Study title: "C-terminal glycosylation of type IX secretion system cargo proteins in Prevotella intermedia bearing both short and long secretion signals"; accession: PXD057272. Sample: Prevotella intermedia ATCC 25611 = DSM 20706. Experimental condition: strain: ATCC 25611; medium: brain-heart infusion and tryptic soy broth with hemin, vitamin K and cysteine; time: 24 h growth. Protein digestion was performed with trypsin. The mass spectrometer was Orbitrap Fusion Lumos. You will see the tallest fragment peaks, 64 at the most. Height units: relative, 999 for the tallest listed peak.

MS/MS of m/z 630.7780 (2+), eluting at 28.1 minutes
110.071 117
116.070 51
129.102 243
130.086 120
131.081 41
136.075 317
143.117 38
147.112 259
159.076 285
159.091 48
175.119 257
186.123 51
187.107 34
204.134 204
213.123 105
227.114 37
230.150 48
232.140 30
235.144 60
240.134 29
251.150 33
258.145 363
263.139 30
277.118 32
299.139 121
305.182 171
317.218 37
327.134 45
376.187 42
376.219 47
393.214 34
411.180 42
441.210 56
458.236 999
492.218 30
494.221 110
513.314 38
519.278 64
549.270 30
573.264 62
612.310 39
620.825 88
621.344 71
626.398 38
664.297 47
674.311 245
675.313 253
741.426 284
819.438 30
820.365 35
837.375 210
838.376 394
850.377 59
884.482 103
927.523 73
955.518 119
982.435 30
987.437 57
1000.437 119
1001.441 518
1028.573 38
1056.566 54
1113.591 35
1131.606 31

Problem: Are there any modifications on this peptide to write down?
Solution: Yes, as follows: carbamidomethylation on C2 and carbamidomethylation on C7.

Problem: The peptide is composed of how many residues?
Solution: The peptide is 9 residues long.

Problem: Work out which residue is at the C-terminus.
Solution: K = lysine.

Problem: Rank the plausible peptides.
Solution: LC[Carbamidomethyl]HWDLC[Carbamidomethyl]EK
Certainty: 99%
Competing matches: none close

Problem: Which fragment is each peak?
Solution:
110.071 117 Imm-H
116.070 51 ?
129.102 243 y1-H2O
130.086 120 y1-NH3
131.081 41 ?
136.075 317 ?
143.117 38 ?
147.112 259 y1
159.076 285 ?
159.091 48 Imm-W
175.119 257 ?
186.123 51 ?
187.107 34 ?
204.134 204 ?
213.123 105 ?
227.114 37 ?
230.150 48 ?
232.140 30 ?
235.144 60 ?
240.134 29 ?
251.150 33 ?
258.145 363 y2-H2O
263.139 30 ?
277.118 32 ?
299.139 121 ?
305.182 171 ?
317.218 37 ?
327.134 45 ?
376.187 42 ?
376.219 47 ?
393.214 34 ?
411.180 42 b3
441.210 56 ?
458.236 999 ?
492.218 30 ?
494.221 110 y7^2
513.314 38 ?
519.278 64 ?
549.270 30 y4
573.264 62 ?
612.310 39 ?
620.825 88 ?
621.344 71 ?
626.398 38 ?
664.297 47 y5
674.311 245 ?
675.313 253 ?
741.426 284 ?
819.438 30 ?
820.365 35 ?
837.375 210 ?
838.376 394 ?
850.377 59 y6
884.482 103 ?
927.523 73 ?
955.518 119 ?
982.435 30 ?
987.437 57 y7
1000.437 119 ?
1001.441 518 ?
1028.573 38 ?
1056.566 54 ?
1113.591 35 ?
1131.606 31 ?
Probable co-eluting peptide: TGVYYTDPADR [z=2] - b2 159.076, y1 175.119, y4 458.236, y5 573.264, y6 674.311, y7 837.375, y8 1000.437